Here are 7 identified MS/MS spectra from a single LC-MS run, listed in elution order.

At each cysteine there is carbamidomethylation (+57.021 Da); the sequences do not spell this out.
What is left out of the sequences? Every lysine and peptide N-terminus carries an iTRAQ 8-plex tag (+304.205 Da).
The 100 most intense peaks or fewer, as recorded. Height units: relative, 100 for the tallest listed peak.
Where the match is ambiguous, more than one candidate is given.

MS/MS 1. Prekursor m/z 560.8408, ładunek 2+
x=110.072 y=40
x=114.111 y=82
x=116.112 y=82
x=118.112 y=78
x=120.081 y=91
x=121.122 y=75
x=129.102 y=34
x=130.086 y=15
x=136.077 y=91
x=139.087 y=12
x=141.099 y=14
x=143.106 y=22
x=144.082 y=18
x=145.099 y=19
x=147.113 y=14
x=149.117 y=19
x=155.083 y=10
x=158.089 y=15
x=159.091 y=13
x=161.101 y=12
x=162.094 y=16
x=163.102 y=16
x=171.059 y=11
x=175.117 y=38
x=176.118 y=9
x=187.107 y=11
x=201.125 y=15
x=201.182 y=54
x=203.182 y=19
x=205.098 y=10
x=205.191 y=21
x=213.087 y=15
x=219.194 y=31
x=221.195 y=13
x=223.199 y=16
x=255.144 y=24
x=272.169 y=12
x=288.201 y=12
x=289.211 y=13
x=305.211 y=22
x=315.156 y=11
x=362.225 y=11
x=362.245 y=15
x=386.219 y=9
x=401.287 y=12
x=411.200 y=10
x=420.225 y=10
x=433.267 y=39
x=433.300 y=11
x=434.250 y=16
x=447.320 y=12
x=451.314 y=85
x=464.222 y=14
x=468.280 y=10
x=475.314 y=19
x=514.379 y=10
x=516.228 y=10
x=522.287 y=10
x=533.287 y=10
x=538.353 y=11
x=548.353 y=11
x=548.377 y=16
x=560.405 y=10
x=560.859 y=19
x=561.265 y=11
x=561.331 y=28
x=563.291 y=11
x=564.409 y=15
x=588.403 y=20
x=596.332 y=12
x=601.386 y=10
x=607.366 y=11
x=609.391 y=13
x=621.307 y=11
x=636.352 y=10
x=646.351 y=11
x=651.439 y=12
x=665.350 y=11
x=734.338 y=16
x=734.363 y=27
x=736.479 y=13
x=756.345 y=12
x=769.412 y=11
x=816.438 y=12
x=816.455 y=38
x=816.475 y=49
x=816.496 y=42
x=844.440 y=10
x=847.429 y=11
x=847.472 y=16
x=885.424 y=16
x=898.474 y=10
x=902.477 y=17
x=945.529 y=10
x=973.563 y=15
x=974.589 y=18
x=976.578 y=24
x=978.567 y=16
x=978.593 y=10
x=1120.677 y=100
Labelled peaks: 114.111 tag reporter; 116.112 tag reporter; 118.112 tag reporter; 121.122 tag reporter; 158.089 y1-NH3; 175.117 y1; 255.144 y2-NH3; 272.169 y2; 305.211 intact tag; 386.219 y3; 447.320 a2; 475.314 b2; 533.287 y4; 588.403 b3; 1120.677 prec
Candidates, best first:
- GLIFNPR | 0.85
- another sequence or form | 0.15
PTMs: only the fixed ones; Precursor mass error: -3.3 ppm; Protein: WASH complex subunit 5 (WASHC5, A0ABI7YX44); Order not fixed by the main ion series: G1-L2

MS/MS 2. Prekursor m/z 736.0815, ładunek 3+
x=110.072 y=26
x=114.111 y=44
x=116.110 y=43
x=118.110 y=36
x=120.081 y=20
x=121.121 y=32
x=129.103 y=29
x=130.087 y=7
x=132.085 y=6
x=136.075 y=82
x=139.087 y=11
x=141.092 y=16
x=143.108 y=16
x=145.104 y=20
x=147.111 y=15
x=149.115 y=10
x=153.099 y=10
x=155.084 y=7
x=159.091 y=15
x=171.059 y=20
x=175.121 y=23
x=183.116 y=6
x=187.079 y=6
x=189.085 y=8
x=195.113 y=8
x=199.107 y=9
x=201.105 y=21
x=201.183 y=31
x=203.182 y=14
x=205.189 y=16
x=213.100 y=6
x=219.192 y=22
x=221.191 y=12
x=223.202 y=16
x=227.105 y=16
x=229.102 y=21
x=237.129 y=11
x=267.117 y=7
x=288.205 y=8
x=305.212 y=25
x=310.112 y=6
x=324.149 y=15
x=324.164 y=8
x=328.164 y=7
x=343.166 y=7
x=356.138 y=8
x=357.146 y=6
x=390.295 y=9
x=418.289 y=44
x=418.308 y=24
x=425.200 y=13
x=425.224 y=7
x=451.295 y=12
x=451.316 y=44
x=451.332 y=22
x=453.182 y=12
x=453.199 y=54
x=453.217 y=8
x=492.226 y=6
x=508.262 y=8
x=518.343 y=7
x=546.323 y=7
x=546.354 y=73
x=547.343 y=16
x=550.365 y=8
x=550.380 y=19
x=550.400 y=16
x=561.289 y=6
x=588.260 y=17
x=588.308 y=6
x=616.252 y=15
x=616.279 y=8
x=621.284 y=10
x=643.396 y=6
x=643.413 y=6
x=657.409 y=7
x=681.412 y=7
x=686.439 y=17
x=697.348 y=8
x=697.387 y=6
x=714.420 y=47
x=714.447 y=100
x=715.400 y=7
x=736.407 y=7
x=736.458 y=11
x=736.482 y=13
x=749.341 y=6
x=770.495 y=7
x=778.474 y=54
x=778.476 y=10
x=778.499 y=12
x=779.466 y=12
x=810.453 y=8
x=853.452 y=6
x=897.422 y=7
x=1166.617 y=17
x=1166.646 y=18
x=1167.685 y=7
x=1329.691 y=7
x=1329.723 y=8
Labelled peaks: 114.111 tag reporter; 116.110 tag reporter; 118.110 tag reporter; 121.121 tag reporter; 136.075 Imm-Y; 305.212 intact tag; 390.295 a1; 418.289 b1; 451.316 y1; 453.199 PPEE internal; 546.354 b2; 550.380 y2; 621.284 PAPPEE internal; 643.413 b3; 681.412 y3; 714.447 b4; 778.476 y4; 1166.646 b8; 1329.691 b9
Candidates, best first:
- IQPAPPEEYVPMVK | 0.99
PTMs: only the fixed ones; Precursor mass error: -4.6 ppm; Protein: Focal adhesion kinase 1 (PTK2, A0ABI7WG58); Order not fixed by the main ion series: P5-E8

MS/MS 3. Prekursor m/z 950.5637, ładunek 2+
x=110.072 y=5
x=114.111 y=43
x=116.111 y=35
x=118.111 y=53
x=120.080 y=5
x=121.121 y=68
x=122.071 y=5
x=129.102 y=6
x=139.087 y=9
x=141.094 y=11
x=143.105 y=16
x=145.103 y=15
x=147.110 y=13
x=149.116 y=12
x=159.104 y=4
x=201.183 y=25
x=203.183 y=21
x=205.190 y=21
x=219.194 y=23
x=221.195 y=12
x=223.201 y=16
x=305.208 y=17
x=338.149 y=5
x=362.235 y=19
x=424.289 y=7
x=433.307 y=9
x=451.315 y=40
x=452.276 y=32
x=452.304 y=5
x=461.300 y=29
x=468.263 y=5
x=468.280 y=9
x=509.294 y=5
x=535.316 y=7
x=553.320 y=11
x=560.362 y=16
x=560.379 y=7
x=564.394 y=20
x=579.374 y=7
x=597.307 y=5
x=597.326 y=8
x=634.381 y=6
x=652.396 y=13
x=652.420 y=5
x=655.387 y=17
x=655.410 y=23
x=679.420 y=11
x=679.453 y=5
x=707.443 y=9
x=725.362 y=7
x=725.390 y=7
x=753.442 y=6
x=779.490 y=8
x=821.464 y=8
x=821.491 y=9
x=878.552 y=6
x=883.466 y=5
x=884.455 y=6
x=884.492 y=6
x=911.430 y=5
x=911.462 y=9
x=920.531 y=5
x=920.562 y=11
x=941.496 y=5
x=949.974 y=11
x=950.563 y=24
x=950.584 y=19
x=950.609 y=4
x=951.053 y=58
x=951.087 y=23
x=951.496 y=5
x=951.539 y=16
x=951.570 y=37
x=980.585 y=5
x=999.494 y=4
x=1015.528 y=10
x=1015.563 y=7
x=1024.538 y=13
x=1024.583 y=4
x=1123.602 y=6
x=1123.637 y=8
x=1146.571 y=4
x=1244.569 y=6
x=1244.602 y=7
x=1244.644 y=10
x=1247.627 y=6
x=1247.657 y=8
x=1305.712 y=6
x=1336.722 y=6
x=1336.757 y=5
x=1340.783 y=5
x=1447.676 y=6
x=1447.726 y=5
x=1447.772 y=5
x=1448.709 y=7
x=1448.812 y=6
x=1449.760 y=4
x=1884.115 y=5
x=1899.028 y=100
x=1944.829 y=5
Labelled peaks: 114.111 tag reporter; 116.111 tag reporter; 118.111 tag reporter; 121.121 tag reporter; 362.235 b1; 433.307 a2; 451.315 y1; 461.300 b2; 560.379 b3; 564.394 y2; 679.420 y3; 707.443 b4; 821.491 b5; 920.562 b6; 980.585 y6; 1336.757 b10; 1340.783 y9
Candidates, best first:
- GVVFNVTTVDLK | 0.90
PTMs: only the fixed ones; Precursor mass error: -8.5 ppm; Protein: Chloride intracellular channel protein (CLIC5, A0ABI7Z8C3); Order not fixed by the main ion series: T7-V9
Probably mixed in: FTVTFDNDGFK, charge 2, m/z 950.01; its peaks: 652.396 b3; 655.410 y3; 753.442 b4; 1146.571 y7; 1244.602 b8; 1447.726 y10

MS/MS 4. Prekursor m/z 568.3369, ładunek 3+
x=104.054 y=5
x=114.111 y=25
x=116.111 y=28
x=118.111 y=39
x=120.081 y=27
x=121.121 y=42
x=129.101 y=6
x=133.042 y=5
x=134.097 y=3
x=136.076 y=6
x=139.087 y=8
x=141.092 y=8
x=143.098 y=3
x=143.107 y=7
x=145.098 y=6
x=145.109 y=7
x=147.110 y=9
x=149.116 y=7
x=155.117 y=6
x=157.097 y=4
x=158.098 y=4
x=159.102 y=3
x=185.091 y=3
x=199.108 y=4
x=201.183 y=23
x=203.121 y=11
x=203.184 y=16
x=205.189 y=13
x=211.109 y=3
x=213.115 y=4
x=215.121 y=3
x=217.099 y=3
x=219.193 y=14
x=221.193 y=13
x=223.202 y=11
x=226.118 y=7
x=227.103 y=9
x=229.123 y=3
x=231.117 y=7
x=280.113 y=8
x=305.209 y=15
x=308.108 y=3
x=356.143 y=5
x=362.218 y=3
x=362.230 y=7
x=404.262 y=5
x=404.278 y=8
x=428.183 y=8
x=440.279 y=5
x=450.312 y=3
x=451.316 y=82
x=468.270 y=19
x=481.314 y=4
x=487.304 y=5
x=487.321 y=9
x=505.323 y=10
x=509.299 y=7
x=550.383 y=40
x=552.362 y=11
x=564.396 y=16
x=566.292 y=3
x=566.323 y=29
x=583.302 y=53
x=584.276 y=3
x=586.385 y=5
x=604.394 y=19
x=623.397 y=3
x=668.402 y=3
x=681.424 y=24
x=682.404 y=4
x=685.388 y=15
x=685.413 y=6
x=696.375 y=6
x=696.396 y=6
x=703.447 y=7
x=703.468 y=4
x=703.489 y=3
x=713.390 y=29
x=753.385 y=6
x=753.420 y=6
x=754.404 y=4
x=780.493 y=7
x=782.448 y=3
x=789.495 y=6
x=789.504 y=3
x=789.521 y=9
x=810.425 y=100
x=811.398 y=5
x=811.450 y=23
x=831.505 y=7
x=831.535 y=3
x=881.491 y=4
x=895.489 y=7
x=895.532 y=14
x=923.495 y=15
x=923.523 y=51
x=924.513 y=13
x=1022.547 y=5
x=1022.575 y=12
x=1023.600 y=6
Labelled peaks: 104.054 Imm-M; 114.111 tag reporter; 116.111 tag reporter; 118.111 tag reporter; 121.121 tag reporter; 136.076 Imm-Y; 305.209 intact tag; 440.279 a1; 451.316 y1; 468.270 b1; 550.383 y2; 583.302 b2; 681.424 y3; 696.375 b3; 780.493 y4; 810.425 b5; 1022.575 b7
Candidates, best first:
- YDLGGLVMVK | 0.99
PTMs: only the fixed ones; Precursor mass error: -3.5 ppm; Protein: Nicotinate-nucleotide pyrophosphorylase [carboxylating] (QPRT, A0ABI8AAB2); Order not fixed by the main ion series: none

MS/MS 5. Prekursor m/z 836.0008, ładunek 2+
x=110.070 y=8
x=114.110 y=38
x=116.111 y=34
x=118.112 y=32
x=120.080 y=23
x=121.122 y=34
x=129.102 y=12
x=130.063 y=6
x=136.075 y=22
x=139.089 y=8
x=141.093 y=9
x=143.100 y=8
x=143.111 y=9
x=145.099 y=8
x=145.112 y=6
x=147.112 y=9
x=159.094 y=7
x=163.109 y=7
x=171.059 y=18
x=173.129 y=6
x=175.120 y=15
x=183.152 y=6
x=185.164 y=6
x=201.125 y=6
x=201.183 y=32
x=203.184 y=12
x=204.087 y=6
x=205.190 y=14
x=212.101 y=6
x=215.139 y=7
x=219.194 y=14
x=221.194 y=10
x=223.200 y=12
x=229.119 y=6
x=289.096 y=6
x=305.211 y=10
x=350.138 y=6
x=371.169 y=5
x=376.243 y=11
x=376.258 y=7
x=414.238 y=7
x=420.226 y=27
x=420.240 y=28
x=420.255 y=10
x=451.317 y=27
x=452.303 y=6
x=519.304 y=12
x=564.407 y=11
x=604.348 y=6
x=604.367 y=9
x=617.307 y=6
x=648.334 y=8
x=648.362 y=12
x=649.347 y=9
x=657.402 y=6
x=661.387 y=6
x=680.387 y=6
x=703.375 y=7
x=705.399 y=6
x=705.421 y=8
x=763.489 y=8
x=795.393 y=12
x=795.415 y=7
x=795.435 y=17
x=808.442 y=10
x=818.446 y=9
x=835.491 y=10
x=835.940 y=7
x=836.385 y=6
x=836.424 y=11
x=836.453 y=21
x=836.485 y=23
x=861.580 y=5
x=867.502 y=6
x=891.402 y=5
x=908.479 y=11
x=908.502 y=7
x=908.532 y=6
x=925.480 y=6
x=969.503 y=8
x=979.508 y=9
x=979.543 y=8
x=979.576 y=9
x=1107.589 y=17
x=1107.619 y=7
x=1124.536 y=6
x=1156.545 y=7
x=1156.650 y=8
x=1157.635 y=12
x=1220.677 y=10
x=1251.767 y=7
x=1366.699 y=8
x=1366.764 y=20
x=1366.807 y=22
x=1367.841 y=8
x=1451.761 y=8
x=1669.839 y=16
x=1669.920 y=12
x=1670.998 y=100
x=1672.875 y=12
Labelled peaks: 114.110 tag reporter; 116.111 tag reporter; 118.112 tag reporter; 121.122 tag reporter; 305.211 intact tag; 420.240 b1; 451.317 y1; 519.304 b2; 564.407 y2; 648.362 b3; 763.489 y4; 795.415 b4; 908.502 b5; 979.543 b6; 1107.589 b7; 1220.677 b8; 1251.767 y8; 1670.998 prec
Candidates, best first:
- DVEFLAQLK | 0.90
PTMs: only the fixed ones; Precursor mass error: +0.4 ppm; Order not fixed by the main ion series: none

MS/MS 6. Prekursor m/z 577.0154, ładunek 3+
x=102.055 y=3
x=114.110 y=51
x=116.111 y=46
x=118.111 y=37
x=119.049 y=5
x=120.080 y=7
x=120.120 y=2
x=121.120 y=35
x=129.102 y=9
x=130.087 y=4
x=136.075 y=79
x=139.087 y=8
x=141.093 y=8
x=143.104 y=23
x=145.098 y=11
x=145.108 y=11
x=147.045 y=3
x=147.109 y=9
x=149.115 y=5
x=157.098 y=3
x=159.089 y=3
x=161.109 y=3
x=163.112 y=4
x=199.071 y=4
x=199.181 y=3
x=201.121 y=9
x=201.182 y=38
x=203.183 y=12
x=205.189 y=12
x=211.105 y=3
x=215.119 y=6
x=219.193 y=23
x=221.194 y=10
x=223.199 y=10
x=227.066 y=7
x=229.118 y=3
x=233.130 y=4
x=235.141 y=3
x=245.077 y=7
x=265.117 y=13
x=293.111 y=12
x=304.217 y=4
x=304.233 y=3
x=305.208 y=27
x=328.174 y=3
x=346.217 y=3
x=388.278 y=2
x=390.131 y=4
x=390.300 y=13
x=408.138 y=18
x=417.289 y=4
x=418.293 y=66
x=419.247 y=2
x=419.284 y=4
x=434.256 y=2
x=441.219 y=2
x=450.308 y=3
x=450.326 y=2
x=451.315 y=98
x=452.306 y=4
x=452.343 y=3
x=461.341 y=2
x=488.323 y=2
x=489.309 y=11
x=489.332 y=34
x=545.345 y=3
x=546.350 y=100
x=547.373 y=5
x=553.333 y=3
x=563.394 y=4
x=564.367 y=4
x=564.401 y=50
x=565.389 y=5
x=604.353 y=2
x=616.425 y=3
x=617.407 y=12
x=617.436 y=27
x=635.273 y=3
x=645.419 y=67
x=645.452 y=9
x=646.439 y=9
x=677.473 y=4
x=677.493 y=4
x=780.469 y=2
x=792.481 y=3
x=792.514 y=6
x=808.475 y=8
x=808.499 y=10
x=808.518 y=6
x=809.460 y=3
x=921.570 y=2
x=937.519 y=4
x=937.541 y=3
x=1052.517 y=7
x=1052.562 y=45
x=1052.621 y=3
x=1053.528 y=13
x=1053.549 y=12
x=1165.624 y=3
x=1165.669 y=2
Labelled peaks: 102.055 Imm-E; 114.110 tag reporter; 116.111 tag reporter; 118.111 tag reporter; 120.120 tag reporter; 121.120 tag reporter; 136.075 Imm-Y; 201.121 DL-CO internal; 227.066 ED-H2O internal; 229.118 DL internal; 245.077 ED internal; 265.117 YE-CO internal; 293.111 YE internal; 305.208 intact tag; 390.300 a1; 408.138 YED internal; 418.293 b1; 451.315 y1; 461.341 a2; 489.332 b2; 546.350 b3; 547.373 y2-NH3; 564.401 y2; 645.419 b4; 677.493 y3; 792.514 y4; 808.475 b5; 921.570 y5; 937.519 b6; 1052.562 b7; 1165.624 b8; 1165.669 y7-H2O
Candidates, best first:
- IAGVYEDLLK | 0.99
PTMs: only the fixed ones; Precursor mass error: -2.3 ppm; Protein: Albumin domain-containing protein (AFM, A0ABI7XFI2); Order not fixed by the main ion series: none

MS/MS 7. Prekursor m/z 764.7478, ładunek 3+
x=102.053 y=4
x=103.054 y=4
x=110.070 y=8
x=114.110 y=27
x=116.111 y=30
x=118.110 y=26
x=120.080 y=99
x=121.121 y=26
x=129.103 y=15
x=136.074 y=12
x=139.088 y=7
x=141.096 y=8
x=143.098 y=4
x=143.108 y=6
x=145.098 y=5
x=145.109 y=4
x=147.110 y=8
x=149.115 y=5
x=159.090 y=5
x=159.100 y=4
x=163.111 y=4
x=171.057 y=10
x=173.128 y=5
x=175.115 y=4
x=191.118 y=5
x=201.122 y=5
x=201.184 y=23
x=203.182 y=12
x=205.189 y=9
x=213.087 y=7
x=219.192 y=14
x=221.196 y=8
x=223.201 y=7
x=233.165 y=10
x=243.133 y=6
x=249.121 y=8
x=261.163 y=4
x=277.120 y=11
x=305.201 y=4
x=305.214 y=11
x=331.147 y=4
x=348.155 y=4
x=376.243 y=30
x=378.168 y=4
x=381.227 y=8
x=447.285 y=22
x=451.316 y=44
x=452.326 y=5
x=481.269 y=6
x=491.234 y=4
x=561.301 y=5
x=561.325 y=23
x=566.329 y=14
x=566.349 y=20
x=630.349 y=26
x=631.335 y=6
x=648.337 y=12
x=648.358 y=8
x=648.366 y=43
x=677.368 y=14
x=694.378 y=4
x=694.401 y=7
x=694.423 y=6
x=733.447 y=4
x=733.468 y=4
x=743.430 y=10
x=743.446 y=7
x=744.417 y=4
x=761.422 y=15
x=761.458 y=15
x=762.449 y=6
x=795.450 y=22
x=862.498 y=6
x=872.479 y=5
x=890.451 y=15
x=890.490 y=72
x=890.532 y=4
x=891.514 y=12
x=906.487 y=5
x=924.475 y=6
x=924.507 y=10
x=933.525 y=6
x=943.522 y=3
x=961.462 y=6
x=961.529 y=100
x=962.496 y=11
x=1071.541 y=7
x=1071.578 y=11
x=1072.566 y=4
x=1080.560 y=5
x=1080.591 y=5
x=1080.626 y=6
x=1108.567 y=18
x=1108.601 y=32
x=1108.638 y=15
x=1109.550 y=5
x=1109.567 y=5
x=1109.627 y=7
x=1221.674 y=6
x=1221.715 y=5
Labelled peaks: 102.053 Imm-E; 114.110 tag reporter; 116.111 tag reporter; 118.110 tag reporter; 121.121 tag reporter; 173.128 SL-CO internal; 201.122 SL internal; 243.133 LE internal; 249.121 FE-CO internal; 277.120 FE internal; 305.214 intact tag; 348.155 EAF internal; 376.243 b1; 378.168 FET internal; 447.285 b2; 451.316 y1; 561.325 b3; 566.349 y2; 630.349 b4-H2O; 631.335 b4-NH3; 648.358 b4; 677.368 y3-NH3; 694.401 y3; 733.447 a5; 743.430 b5-H2O; 744.417 b5-NH3; 761.458 b5; 795.450 y4; 862.498 a6; 872.479 b6-H2O; 890.490 b6; 906.487 y5-H2O; 924.507 y5; 933.525 a7; 943.522 b7-H2O; 961.529 b7; 1071.578 y6; 1080.591 a8; 1108.601 b8; 1221.674 b9
Candidates, best first:
- AANSLEAFIFETQDK | 0.99
PTMs: only the fixed ones; Precursor mass error: -1.9 ppm; Protein: Hypoxia up-regulated protein 1 (HYOU1, A0ABI7ZPE1); Order not fixed by the main ion series: none

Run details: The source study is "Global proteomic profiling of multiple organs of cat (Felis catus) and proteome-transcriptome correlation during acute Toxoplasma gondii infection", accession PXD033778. The sample was sourced from Felis catus. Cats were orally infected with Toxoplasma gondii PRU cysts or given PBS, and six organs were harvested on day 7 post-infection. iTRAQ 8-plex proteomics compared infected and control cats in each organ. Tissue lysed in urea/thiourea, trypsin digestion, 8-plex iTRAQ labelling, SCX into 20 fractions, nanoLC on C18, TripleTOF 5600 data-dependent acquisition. Conditions of this sample: time: 7 days post-infection. The proteins were cleaved with trypsin. MS/MS acquired on TripleTOF 5600.